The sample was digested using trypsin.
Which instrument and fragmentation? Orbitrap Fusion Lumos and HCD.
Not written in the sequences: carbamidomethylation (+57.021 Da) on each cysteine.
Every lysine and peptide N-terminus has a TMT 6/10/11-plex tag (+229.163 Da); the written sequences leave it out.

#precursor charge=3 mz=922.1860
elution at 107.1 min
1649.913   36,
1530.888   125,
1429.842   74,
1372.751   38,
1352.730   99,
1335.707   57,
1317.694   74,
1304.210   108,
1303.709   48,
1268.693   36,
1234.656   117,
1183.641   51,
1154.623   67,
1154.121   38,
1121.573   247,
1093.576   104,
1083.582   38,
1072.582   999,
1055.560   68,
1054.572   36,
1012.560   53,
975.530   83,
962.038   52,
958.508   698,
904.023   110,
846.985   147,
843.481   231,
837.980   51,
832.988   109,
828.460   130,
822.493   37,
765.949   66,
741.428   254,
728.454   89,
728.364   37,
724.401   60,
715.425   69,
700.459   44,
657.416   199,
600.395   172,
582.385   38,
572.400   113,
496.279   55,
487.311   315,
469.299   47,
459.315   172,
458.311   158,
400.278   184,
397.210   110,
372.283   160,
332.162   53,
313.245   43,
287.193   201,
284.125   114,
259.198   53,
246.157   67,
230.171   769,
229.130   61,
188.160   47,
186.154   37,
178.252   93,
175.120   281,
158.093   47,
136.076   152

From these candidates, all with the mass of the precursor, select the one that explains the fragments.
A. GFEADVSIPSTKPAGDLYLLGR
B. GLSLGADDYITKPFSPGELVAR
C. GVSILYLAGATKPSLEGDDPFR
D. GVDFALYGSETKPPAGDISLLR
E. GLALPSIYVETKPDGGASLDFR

Best fit: B
Matches among the b and y ions: 5 for A, 28 for B, 2 for C, 2 for D and 3 for E.

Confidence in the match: very strong
Peaks accounted for: {"Y immonium": 136.08, "y(1)-17": 158.09, "y(1)": 175.12, "y(2)-17": 229.13, "tag ion": 230.17, "y(2)": 246.16, "a(1)": 259.20, "internal-PGE": 284.13, "b(1)": 287.19, "internal-PFS": 332.16, "a(2)": 372.28, "internal-PGEL": 397.21, "b(2)": 400.28, "y(4)": 458.31, "a(3)": 459.32, "b(3)-18": 469.30, "b(3)": 487.31, "internal-PGELV": 496.28, "a(4)": 572.40, "b(4)-18": 582.39, "b(4)": 600.40, "b(5)": 657.42, "a(6)": 700.46, "y(11)^2+": 715.43, "y(7)-17": 724.40, "b(6)": 728.45, "y(7)": 741.43, "y(12)^2+": 765.95, "y(13)^2+": 822.49, "y(8)": 828.46, "b(12)-18^2+": 837.98, "b(7)": 843.48, "b(12)^2+": 846.99, "y(14)^2+": 904.02, "b(8)": 958.51, "y(9)": 975.53, "b(15)^2+": 1012.56, "y(17)^2+": 1054.57, "y(10)-17": 1055.56, "y(10)": 1072.58, "a(9)": 1093.58, "b(9)": 1121.57, "b(18)^2+": 1154.12, "b(18)^2+ M+1": 1154.62, "b(10)": 1234.66, "b(11)-18": 1317.69, "b(11)": 1335.71, "y(11)": 1429.84, "y(12)": 1530.89}